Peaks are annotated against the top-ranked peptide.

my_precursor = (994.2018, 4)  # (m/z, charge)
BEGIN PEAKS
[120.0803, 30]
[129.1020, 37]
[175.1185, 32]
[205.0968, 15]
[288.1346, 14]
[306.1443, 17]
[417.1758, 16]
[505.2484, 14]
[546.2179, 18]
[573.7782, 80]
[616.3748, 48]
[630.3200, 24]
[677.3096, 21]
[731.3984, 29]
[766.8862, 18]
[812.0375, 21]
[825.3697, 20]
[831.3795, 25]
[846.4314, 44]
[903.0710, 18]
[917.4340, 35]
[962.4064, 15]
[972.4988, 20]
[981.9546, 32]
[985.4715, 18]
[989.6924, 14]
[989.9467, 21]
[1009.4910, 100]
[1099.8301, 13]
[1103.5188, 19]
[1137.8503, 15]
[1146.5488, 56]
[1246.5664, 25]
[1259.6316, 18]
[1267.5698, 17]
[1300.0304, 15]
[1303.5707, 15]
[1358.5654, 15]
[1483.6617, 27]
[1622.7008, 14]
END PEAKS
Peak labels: 175.1185 y1 +R, 616.3748 y5, 731.3984 y6 +D, 846.4314 y7 +D, 1009.4910 y8 +Y, 505.2484 y8²⁺, 1146.5488 y9 +H, 573.7782 y9²⁺, 1259.6316 y10 +I, 630.3200 y10²⁺, 766.8862 y13²⁺ +SSV, 917.4340 y16²⁺ +GED, 981.9546 y17²⁺ +E, 812.0375 y22³⁺, 1303.5707 y24²⁺ +DG, 903.0710 y25³⁺ +T, 1099.8301 y30³⁺, 205.0968 b2 +FG, 306.1443 b3 +T, 677.3096 b6 +EEL, 1267.5698 b11, 1483.6617 b13 +TD, 288.1346 b3-H2O, 417.1758 b4-H2O, 546.2179 b5-H2O, 1300.0304 b25-NH3²⁺, 989.6924 prec-H2O⁴⁺, 989.9467 prec-NH3⁴⁺, 120.0803 imm(F)
Ranking:
1. FGTEELFKDEATDGGGDNKEGEDSSVIHYDDKAIER (0.90)
Monoisotopic mass: 3972.7773 Da
Cleavages seen: 17 of 35
Precursor neutral mass: 3972.778 Da
Residues the ladder does not order: F1-G2, E4-L6, F7-A11, G15-K19, G21-D23, S24-V26, K32-E35

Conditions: Sample organism: Homo sapiens. Conditions of this sample: clinical group: histologically normal; time: fetal; material: testis; extract: basic reversed-phase peptide fractionation; method: basic reversed-phase fractionation, LTQ Orbitrap Elite; fraction: 27. The proteins had been digested by trypsin. Fragmentation was done with HCD.